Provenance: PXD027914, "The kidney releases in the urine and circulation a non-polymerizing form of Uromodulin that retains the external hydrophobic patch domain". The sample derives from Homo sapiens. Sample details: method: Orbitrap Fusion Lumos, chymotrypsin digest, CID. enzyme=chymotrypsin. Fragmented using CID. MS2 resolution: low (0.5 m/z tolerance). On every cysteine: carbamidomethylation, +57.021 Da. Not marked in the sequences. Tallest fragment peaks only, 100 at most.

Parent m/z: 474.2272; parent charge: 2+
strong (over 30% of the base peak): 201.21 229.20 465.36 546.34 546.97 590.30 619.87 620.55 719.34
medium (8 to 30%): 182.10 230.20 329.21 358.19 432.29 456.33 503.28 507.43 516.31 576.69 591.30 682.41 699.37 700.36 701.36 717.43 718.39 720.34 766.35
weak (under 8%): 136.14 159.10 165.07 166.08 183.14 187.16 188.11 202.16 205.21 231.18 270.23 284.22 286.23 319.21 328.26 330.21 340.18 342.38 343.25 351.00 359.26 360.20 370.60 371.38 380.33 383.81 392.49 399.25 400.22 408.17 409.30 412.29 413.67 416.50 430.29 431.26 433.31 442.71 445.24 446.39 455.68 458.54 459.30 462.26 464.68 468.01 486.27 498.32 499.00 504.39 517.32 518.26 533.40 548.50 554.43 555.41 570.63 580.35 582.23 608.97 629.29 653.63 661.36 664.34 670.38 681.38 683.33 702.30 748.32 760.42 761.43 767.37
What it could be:
- DLESALHY	0.99
Molecular formula: C42H62N10O15
Intensity explained: 41%
From protein: Sulfhydryl oxidase 1 (QSOX1, O00391)
Location: 303-310
Measured neutral mass: 946.440 Da
Cleavage: one end was not made by the enzyme
Ions assigned:
y1 182.10
y2 319.21
y3 432.29
y4 503.28
y5 590.30
y6 719.34
b2 229.20
b3 358.19
b4 445.24
b5 516.31
b6 629.29
b7 766.35
b3-H2O 340.18
b5-H2O 498.32
a2 201.21
prec-H2O(2+) 465.36
b3 isotope 359.26
y3 isotope 433.31
b4 isotope 446.39
y4 isotope 504.39
y5 isotope 591.30
y6 isotope 720.34
b7 isotope 767.37